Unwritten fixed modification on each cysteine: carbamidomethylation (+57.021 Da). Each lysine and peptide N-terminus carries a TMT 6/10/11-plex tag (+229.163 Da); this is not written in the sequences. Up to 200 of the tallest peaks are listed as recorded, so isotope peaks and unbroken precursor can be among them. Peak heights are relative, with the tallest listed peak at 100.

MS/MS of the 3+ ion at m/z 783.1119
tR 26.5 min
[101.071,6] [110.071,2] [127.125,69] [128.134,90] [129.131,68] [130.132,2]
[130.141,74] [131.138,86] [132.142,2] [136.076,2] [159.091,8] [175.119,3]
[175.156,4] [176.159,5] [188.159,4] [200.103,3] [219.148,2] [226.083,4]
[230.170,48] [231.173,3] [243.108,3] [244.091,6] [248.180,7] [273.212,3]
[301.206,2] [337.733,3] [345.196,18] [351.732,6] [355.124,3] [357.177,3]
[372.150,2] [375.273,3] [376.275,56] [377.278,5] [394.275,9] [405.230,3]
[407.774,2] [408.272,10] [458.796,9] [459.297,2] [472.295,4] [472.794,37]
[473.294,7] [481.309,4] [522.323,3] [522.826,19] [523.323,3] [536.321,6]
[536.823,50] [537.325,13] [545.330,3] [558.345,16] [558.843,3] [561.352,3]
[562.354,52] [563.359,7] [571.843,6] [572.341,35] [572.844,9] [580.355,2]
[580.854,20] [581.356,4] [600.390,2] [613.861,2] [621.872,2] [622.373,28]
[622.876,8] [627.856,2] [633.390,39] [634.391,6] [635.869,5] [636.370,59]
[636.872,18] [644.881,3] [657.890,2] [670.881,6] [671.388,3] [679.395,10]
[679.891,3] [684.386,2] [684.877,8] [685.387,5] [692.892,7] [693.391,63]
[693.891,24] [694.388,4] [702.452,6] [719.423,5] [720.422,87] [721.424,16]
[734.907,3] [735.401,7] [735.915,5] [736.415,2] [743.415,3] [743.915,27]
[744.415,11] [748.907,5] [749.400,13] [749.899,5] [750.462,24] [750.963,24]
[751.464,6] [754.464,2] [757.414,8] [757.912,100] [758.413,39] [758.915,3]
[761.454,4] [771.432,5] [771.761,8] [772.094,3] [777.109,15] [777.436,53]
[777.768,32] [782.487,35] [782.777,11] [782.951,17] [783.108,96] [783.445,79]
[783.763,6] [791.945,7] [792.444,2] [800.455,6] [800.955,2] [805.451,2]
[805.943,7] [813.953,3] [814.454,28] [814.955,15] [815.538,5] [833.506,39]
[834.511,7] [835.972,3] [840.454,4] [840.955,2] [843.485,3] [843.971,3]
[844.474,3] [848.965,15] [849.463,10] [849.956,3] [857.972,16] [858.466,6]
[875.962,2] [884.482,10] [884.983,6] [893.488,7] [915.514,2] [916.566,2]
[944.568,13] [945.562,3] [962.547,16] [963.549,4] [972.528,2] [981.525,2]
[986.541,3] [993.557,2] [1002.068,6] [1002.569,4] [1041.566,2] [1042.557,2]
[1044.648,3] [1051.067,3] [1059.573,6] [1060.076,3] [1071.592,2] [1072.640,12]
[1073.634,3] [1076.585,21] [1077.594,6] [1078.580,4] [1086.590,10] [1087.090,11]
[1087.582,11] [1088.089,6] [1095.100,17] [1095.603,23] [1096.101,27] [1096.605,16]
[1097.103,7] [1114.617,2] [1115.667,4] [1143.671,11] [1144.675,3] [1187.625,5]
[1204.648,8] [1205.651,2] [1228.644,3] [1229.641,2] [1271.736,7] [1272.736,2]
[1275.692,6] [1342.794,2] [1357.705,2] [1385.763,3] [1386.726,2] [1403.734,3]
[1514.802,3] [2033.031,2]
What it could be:
1. DKLEQAQNELSAWK, 99%
Elemental formula: C96[13C]12H174N23[15N]3O31; Monoisotopic mass: 2346.3152 Da; Error: -0.6 ppm; Intensity explained: 72%; Cleavages seen: 13 of 13; Taxon: Gallus gallus; Residues whose order the peaks leave open: none
Labelled peaks: immonium Q = 101.071; tag reporter = 127.125; tag reporter = 128.134; tag reporter = 129.131; tag reporter = 130.132; tag reporter = 130.141; tag reporter = 131.138; tag reporter+i = 132.142; immonium W = 159.091; internal QA = 200.103; internal NE-18 = 226.083; intact tag = 230.170; intact tag+i = 231.173; internal QN = 243.108; internal NE = 244.091; b1 = 345.196; b2^2 = 351.732; internal NEL = 357.177; internal QNE = 372.150; y1 = 376.275; y1+i = 377.278; b3^2 = 408.272; b4^2 = 472.794; b4^2+i = 473.294; b5^2 = 536.823; b5^2+i = 537.325; y2-17 = 545.330; y2 = 562.354; y2+i = 563.359; b6^2 = 572.341; b6^2+i = 572.844; internal KLE = 600.390; b7-17^2 = 627.856; y3 = 633.390; y3+i = 634.391; b7^2 = 636.370; b7^2+i = 636.872; b8-18^2 = 684.386; b8-17^2 = 684.877; b8^2 = 693.391; b8^2+i = 693.891; b8^2+2i = 694.388; b2 = 702.452; y4 = 720.422; y4+i = 721.424; b9-18^2 = 748.907; b9-17^2 = 749.400; b9-17^2+i = 749.899; b9^2 = 757.912; b9^2+i = 758.413; b9^2+2i = 758.915; p-18^3 = 777.109; p-17^3 = 777.436; p-17^3+i = 777.768; p^3 = 783.108; p^3+i = 783.445; b10-18^2 = 805.451; b10-17^2 = 805.943; b10^2 = 814.454; b10^2+i = 814.955; b3 = 815.538; y5 = 833.506; y5+i = 834.511; b11-18^2 = 848.965; b11-18^2+i = 849.463; b11^2 = 857.972; b12-18^2 = 884.482; b12-18^2+i = 884.983; b12^2 = 893.488; y6 = 962.547; y6+i = 963.549; y13-17^2 = 993.557; y13^2 = 1002.068; y13^2+i = 1002.569; a5 = 1044.648; y7-17 = 1059.573; b5 = 1072.640; y7 = 1076.585; y7+i = 1077.594; b6 = 1143.671; b6+i = 1144.675; y8-17 = 1187.625; y8 = 1204.648; y8+i = 1205.651; b7 = 1271.736; b7+i = 1272.736; y9 = 1275.692; b8 = 1385.763; y10-17 = 1386.726; y10 = 1403.734

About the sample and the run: This one is from Gallus gallus. Bursa ground in liquid nitrogen, TCA/acetone precipitation, SDS lysis, trypsin digestion, TMT labelling and pooling, high-pH reversed-phase fractionation into 6 fractions; nanoLC (EASY-nLC 1000) Q Exactive Plus DDA. Experimental condition: strain: specific-pathogen-free chicken; material: bursa of Fabricius; fraction: 5. The digestion used trypsin. The spectra come from Q Exactive Plus, and fragmentation was by HCD.